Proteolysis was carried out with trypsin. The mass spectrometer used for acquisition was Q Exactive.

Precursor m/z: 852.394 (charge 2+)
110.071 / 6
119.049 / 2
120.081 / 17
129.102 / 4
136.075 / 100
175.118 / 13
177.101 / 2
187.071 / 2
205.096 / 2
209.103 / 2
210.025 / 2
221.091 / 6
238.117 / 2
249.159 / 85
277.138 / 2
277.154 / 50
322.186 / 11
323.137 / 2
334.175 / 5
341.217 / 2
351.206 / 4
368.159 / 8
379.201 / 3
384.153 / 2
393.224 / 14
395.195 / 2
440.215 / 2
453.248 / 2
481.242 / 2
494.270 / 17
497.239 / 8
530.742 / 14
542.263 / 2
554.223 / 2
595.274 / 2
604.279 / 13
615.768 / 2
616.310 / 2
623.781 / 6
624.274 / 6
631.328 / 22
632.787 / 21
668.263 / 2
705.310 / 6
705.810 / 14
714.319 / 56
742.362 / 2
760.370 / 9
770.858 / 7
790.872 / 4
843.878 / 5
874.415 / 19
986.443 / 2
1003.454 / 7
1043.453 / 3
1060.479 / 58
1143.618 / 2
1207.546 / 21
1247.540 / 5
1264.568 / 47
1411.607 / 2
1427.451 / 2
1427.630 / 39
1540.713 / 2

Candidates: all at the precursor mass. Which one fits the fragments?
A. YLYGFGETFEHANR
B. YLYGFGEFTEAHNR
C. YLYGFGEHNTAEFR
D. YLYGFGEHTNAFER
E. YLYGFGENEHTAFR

E: YLYGFGENEHTAFR. Matches among the b and y ions: 16 for A, 16 for B, 17 for C, 16 for D and 21 for E.

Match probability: 99%
Ion assignments: {"immonium H": 110.071, "immonium F": 120.081, "immonium Y": 136.075, "y1+": 175.118, "GF-CO internal": 177.101, "GE internal": 187.071, "GF internal": 205.096, "YG internal": 221.091, "a2+": 249.159, "b2+": 277.154, "y2+": 322.186, "LYG internal": 334.175, "YGF internal": 368.159, "y3+": 393.224, "b3+": 440.215, "LYGF internal": 481.242, "y4+": 494.270, "b4+": 497.239, "y9++": 530.742, "y10-H2O++": 595.274, "y10++": 604.279, "y11-H2O++": 623.781, "y11-NH3++": 624.274, "y5+": 631.328, "y11++": 632.787, "y12-H2O++": 705.310, "y12-NH3++": 705.810, "y12++": 714.319, "y6-H2O+": 742.362, "y6+": 760.370, "y13++": 770.858, "prec-NH3++": 843.878, "y7+": 874.415, "y8+": 1003.454, "y9-NH3+": 1043.453, "y9+": 1060.479, "y10+": 1207.546, "y11-NH3+": 1247.540, "y11+": 1264.568, "y12+": 1427.630, "y13+": 1540.713}